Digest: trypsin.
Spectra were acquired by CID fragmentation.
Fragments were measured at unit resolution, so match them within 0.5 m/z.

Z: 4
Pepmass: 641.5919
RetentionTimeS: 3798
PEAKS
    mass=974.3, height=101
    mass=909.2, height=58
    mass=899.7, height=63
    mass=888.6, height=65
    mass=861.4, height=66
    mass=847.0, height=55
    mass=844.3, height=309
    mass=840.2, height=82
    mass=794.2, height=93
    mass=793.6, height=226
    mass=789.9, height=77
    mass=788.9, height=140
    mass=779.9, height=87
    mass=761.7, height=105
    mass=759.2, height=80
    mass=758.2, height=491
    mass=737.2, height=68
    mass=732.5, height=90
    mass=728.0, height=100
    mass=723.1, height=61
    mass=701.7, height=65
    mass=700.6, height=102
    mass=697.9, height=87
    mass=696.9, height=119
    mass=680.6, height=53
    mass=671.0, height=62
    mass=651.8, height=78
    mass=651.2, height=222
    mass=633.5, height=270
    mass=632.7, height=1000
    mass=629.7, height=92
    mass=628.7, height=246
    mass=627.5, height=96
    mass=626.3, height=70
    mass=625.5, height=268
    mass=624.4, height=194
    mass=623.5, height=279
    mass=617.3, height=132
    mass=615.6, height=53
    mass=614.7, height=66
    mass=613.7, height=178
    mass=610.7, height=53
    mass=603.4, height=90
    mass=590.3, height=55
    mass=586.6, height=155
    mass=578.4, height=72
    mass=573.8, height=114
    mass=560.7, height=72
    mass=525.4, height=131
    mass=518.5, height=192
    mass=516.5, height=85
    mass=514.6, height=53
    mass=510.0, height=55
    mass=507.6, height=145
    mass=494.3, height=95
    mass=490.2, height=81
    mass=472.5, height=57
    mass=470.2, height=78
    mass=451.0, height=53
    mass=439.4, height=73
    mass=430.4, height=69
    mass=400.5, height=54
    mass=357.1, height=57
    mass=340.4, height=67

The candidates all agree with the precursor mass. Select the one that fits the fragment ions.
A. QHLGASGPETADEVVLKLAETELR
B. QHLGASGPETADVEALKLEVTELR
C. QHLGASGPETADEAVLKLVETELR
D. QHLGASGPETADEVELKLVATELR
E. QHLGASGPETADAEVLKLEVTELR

Candidate B.

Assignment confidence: very strong, 99%
Ions assigned: 490.2 -> b_10++ or b_5-NH3; 494.3 -> y_8++; 518.5 -> y_4; 525.4 -> b_11++; 586.6 -> y_10++; 617.3 -> y_5; 623.5 -> b_13-H2O++ or a_7; 632.7 -> b_13++; 651.2 -> y_11++ or b_7; 696.9 -> b_14++; 700.6 -> y_12++; 732.5 -> b_15++; 758.2 -> y_13++; 788.9 -> b_16++; 793.6 -> y_14++; 844.3 -> y_15++; 974.3 -> b_19++